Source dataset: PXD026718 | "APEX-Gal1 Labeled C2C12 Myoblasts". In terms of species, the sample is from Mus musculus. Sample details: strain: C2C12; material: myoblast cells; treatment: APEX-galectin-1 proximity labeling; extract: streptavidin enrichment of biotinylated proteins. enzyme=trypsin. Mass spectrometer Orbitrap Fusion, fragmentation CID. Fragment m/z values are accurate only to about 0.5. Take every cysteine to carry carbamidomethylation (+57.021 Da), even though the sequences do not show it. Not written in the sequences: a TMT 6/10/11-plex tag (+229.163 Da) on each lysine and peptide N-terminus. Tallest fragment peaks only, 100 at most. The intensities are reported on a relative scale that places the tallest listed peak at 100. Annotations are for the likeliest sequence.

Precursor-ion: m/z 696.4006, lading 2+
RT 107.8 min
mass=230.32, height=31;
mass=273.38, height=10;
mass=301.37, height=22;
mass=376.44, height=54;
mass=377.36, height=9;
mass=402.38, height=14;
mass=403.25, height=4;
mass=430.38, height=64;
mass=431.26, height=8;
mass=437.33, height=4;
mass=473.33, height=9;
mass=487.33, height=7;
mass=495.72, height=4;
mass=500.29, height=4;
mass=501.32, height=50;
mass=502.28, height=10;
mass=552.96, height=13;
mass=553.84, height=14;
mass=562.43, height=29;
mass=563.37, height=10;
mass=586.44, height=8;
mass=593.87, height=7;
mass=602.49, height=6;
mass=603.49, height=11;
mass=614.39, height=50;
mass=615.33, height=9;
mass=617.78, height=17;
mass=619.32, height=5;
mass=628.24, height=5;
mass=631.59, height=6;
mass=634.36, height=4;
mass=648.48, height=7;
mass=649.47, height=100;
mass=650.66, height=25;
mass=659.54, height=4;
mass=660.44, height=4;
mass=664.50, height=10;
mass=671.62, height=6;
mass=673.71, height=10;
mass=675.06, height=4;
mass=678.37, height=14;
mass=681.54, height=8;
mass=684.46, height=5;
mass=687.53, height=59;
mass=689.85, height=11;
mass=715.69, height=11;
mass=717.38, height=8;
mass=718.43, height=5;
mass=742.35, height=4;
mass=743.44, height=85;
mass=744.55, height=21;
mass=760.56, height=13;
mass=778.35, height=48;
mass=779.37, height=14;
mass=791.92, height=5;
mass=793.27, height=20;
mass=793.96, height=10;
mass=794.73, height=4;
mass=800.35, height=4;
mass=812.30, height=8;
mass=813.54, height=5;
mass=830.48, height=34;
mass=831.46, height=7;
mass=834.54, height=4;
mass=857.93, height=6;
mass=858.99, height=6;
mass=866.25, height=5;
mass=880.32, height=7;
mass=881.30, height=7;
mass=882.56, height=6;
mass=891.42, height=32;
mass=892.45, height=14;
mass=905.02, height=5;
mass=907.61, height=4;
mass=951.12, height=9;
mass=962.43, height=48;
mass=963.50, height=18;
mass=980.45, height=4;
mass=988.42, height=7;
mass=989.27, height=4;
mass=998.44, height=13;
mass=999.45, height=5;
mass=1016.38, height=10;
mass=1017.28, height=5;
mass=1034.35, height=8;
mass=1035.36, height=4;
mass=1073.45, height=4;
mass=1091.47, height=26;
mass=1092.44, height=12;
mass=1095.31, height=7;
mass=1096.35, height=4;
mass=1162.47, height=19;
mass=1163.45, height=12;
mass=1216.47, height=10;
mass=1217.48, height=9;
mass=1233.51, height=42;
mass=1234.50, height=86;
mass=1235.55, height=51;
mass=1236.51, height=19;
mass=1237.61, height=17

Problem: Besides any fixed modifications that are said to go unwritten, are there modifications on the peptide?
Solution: None to report.

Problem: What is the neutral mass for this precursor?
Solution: 1390.787 Da [(m/z − 1.00728) × 2].

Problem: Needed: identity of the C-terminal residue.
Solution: K, lysine.

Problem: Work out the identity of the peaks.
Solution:
273.38	a(1)
301.37	b(1)
376.44	y(1)
377.36	y(1)+i
402.38	a(2)
430.38	b(2)
431.26	b(2)+i
473.33	a(3)
501.32	b(3)
502.28	b(3)+i
562.43	y(2)
563.37	y(2)+i
586.44	a(4)
614.39	b(4)
615.33	b(4)+i
649.47	y(3)
650.66	y(3)+i
687.53	precursor-H2O^2
743.44	b(5)
744.55	b(5)+i
778.35	y(4)
779.37	y(4)+i
830.48	b(6)
831.46	b(6)+i
891.42	y(5)
892.45	y(5)+i
962.43	y(6)
963.50	y(6)+i
998.44	b(7)-H2O
999.45	b(7)-H2O+i
1016.38	b(7)
1017.28	b(7)+i
1091.47	y(7)
1092.44	y(7)+i

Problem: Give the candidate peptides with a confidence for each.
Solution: {"AEALESWK": "very strong"}

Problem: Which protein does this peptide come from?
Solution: Adhesion G protein-coupled receptor L2 (Adgrl2, Q8JZZ7), residues 623 to 630.

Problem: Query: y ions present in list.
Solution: y1, y2, y3, y4, y5, y6 and y7.

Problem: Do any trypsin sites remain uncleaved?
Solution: Missed sites: 0.

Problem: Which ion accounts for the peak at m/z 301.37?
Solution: The signal at m/z 301.37 is annotated b(1): the first residue (A), charge 1+.